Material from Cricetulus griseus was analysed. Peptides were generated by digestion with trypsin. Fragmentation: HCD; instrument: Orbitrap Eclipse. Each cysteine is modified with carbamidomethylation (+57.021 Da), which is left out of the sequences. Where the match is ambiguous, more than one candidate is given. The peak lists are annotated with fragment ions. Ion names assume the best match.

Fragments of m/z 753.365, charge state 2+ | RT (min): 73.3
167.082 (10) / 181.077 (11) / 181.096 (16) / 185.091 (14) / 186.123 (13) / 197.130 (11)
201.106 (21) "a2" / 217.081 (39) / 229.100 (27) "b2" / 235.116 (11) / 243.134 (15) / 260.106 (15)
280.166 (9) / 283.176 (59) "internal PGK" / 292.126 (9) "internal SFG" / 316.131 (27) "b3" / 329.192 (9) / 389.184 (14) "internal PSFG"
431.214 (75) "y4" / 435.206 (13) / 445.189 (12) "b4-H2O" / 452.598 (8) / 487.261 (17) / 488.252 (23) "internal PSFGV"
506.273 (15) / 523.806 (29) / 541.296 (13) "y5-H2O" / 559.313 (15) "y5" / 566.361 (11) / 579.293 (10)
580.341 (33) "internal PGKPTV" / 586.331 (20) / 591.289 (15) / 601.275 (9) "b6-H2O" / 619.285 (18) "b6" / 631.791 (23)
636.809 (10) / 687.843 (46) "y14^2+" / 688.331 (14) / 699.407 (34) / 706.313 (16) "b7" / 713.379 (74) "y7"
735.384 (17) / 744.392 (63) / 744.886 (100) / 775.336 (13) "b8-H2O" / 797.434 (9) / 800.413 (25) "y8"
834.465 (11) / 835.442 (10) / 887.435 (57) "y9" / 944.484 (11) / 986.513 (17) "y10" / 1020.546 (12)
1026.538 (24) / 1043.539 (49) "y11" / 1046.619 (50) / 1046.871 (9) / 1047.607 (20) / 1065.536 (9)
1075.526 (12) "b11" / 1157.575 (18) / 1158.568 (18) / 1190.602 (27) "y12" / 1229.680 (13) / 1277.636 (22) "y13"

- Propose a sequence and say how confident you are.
  MPSFGVSSPGKPTVD (99%)

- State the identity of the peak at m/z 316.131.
  m/z 316.131 is assigned as b3, that is, the first 3 residues (MPS), charge 1+.

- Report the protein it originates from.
  Protein AHNAK2 isoform X2 (Ahnak2, A0A9J7FZR3), residues 801 to 815.

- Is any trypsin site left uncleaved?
  It has none.

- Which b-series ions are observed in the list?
  b2, b3, b6, b7 and b11.